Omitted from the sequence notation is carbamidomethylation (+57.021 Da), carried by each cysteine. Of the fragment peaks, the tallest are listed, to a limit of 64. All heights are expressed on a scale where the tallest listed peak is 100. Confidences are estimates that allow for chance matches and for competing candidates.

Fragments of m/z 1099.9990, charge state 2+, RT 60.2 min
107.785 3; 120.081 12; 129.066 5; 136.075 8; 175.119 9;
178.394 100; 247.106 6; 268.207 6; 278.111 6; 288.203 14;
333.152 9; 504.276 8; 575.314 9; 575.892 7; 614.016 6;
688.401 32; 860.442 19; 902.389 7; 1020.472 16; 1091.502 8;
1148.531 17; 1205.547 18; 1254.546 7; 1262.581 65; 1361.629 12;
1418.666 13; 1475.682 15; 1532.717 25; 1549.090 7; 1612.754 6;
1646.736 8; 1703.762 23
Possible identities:
1) GAFGYGNGGGVGGGACGDLASEIR (99%)
PTMs: only the fixed ones
Elemental formula: C91H139N29O33S
Intensity explained: 69%
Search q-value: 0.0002
Protein match: V-set and immunoglobulin domain-containing protein 8 (VSIG8, P0DPA2)
Neutral mass: 2197.983 Da
Stretches of unproven order: G1-A2, F3-G4, G17-D18, S21-E22
Explained peaks: 120.08 (imm F), 129.07 (b2), 136.08 (imm Y), 175.12 (y1), 278.11 (int GYG), 288.20 (y2), 333.15 (b4), 504.28 (y4), 575.31 (y5), 688.40 (y6), 860.44 (y8), 1020.47 (y9), 1091.50 (y10), 1148.53 (y11), 1205.55 (y12), 1262.58 (y13), 1361.63 (y14), 1418.67 (y15), 1475.68 (y16), 1532.72 (y17), 1646.74 (y18), 1703.76 (y19)

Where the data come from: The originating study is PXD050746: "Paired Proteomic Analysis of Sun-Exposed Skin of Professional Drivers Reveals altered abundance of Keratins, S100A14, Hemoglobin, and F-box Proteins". Sample organism: Homo sapiens. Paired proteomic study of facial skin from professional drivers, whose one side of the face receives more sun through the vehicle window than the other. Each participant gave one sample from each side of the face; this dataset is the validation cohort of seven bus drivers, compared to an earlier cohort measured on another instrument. The peptides result from digestion with trypsin. Instrument = Orbitrap Fusion Lumos; fragmentation = HCD.